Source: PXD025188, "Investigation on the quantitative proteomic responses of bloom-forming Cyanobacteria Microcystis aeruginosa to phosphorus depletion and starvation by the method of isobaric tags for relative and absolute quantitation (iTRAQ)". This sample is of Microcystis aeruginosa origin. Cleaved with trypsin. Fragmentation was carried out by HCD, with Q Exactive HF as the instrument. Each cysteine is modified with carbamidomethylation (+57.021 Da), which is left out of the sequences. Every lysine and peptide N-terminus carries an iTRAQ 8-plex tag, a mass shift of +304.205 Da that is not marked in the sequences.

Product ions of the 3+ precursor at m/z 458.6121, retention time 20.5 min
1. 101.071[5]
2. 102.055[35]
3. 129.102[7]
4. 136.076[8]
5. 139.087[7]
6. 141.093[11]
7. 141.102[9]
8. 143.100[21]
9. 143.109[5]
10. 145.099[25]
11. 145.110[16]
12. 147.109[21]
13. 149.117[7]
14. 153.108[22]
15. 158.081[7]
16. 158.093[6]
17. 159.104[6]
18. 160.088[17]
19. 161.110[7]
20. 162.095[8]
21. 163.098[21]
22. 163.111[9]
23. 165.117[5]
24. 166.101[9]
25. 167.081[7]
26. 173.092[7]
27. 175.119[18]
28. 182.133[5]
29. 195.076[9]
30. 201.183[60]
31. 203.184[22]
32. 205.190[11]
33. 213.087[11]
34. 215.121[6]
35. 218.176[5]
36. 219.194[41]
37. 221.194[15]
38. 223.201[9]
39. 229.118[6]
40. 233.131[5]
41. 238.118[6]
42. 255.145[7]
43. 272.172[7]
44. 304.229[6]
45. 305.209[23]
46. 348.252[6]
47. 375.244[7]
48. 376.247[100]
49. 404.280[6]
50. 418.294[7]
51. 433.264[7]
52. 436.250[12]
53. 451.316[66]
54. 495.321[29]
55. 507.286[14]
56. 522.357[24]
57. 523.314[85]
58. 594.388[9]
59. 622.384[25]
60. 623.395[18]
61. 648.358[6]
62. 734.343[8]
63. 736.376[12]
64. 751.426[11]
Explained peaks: 451.32 [y1 +K], 522.36 [y2 +A], 623.40 [y3 +T], 376.25 [b1 +A], 523.31 [b2 +F], 622.38 [b3 +V], 751.43 [b4 +E], 348.25 [a1], 495.32 [a2], 594.39 [a3], 102.06 [imm(E)], 305.21 [tag ion]
Shortlist: {"AFVETAK": "firm"}
Modifications: only the fixed ones; Chemical formula: C49[13C]14H104N14[15N]2O17; Precursor error: -2.3 ppm; Intensity explained: 42%; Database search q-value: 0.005; Protein: Uncharacterized protein (MAE_18630, B0JWK5); Residues: 130-136; Taxon: Microcystis aeruginosa; Order taken from the database: none